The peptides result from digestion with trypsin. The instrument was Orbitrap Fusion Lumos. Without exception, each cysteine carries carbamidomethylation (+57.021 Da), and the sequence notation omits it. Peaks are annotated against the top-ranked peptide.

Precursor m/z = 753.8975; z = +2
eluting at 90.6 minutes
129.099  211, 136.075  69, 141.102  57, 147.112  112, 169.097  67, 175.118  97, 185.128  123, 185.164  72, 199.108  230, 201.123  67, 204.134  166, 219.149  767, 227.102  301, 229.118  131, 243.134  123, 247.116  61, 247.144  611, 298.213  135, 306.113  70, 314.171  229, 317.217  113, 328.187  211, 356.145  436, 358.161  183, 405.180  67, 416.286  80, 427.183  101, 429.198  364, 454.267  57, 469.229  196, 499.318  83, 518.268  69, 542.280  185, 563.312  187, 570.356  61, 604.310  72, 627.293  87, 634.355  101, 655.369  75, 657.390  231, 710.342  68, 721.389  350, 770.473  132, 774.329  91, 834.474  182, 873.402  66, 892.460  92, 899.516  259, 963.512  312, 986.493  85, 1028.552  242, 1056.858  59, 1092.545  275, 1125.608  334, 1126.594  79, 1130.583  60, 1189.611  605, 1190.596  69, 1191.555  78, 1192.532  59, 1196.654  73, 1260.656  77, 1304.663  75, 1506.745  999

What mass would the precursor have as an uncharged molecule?
1505.780 Da, i.e. (m/z − 1.00728) × 2.

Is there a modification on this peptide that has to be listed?
Yes, this peptide carries oxidation on M10.

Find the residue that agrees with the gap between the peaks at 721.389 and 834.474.
gap=113.085; residue=leucine or isoleucine (L/I); residue mass=113.084

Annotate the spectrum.
y1 147.112 | y2 204.134 | a2 219.149 | b2 247.144 | int. SAM[Oxidation] 306.113 | y3 317.217 | int. PEE 356.145 | int. SAM[Oxidation]V 405.180 | y4 416.286 | int. APEE 427.183 | int. PEEI 469.229 | y6-CH4SO 570.356 | int. PEEISA 627.293 | y6 634.355 | y7-CH4SO 657.390 | y7 721.389 | y8-CH4SO 770.473 | y8 834.474 | y9-CH4SO 899.516 | y9 963.512 | y11-CH4SO 1125.608 | y11 1189.611 | y12-CH4SO 1196.654 | y12 1260.656

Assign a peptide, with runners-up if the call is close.
- VFAPEEISAM[Oxidation]VLGK [99%]

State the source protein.
Uncharacterized protein (g.33059, A0A1B6FP92, Cuerna arida), residues 142 to 155.

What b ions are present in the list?
b2.